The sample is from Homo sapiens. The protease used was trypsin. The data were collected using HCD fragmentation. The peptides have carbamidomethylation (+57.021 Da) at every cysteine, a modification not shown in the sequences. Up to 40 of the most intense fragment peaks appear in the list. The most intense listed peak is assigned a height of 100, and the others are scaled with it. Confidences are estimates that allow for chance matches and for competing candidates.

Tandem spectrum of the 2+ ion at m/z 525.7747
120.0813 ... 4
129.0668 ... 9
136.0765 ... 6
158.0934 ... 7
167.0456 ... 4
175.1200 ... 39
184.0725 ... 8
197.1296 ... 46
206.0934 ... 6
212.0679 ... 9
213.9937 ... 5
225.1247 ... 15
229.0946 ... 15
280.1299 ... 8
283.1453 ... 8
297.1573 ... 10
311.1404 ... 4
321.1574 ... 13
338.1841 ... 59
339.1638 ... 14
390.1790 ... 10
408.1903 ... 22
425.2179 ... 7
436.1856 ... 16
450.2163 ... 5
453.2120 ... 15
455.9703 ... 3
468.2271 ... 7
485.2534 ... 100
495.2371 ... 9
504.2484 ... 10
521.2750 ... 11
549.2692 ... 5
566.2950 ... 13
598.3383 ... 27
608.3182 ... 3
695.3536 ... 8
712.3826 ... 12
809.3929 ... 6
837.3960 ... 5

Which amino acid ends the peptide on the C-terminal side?
Arginine (R)

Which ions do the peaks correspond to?
175.1200 → y1
338.1841 → y2
485.2534 → y3
598.3383 → y4
712.3826 → y5
225.1247 → b2
453.2120 → b4
566.2950 → b5
158.0934 → y1-NH3
468.2271 → y3-NH3
809.3929 → y6-NH3
321.1574 → b3-H2O
436.1856 → b4-NH3
549.2692 → b5-NH3
695.3536 → b6-H2O
197.1296 → a2
425.2179 → a4
229.0946 → internal-NN
283.1453 → internal-FY-CO
311.1404 → internal-FY
120.0813 → Imm-F
136.0765 → Imm-Y

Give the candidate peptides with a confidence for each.
(-17.03)-QINNIFYR
Estimated confidence: 99%

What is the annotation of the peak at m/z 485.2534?
For m/z 485.2534, the assignment is y3: the last 3 residues (FYR), charge 1+.

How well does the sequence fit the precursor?
The error is +5.2 ppm relative to the theoretical m/z of 525.7720.

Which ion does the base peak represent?
m/z 485.2534 is identified as y3, representing the last 3 residues (FYR), charge 1+.

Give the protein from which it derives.
Serine/threonine-protein phosphatase 2A 56 kDa regulatory subunit gamma isoform (PPP2R5C, Q13362), residues 203 to 210.